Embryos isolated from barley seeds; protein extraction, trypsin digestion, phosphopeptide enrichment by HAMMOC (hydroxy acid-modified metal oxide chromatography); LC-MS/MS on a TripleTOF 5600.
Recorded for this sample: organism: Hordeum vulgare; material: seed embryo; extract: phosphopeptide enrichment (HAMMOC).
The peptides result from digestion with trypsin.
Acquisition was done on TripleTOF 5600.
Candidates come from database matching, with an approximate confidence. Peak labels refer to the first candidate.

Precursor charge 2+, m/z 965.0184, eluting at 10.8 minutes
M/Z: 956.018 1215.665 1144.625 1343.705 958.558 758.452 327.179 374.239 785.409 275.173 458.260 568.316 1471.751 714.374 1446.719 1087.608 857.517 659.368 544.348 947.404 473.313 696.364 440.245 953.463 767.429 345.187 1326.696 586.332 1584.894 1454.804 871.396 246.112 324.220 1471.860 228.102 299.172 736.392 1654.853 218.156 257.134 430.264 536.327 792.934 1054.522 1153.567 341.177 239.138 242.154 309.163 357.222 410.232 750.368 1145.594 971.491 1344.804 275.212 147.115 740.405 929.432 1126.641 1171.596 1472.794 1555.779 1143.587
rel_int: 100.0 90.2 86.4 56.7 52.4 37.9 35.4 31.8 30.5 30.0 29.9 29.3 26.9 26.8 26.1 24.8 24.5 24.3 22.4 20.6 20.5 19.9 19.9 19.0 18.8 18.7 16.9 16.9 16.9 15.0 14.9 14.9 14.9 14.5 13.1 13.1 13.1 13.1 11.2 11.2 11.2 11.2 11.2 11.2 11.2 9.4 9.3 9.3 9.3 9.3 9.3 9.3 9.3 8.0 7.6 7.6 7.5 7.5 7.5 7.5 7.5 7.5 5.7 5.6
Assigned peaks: 147.115 y(1), 228.102 b(3)-18, 246.112 b(3), 275.173 y(3), 374.239 y(4), 430.264 a(5), 440.245 b(5)-18, 458.260 b(5), 473.313 y(5), 544.348 y(6), 568.316 b(6)-18, 659.368 y(7), 696.364 b(7)-18, 714.374 b(7), 736.392 y(15)^2, 758.452 y(8), 785.409 b(8), 792.934 y(16)^2, 857.517 y(9), 953.463 b(10)-18, 956.018 precursor-18^2, 958.558 y(10), 971.491 b(10), 1054.522 b(11)-18, 1087.608 y(11), 1144.625 y(12), 1153.567 b(12)-18, 1171.596 b(12), 1215.665 y(13), 1326.696 y(14)-17, 1343.705 y(14), 1471.751 y(15), 1555.779 b(16), 1654.853 b(17)
Assignment: TGSVLQQAGETVVDAVVGAK (high, 99%)
Modified residues: none
Elemental formula: C82H141N23O30
Calculated monoisotopic mass: 1928.0215 Da
Precursor mass error: +0.4 ppm
Explained intensity: 71%
Cleavages seen: 16 of 19
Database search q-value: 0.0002
Neutral mass: 1928.022 Da
Order taken from the database: T1-S3, G18-A19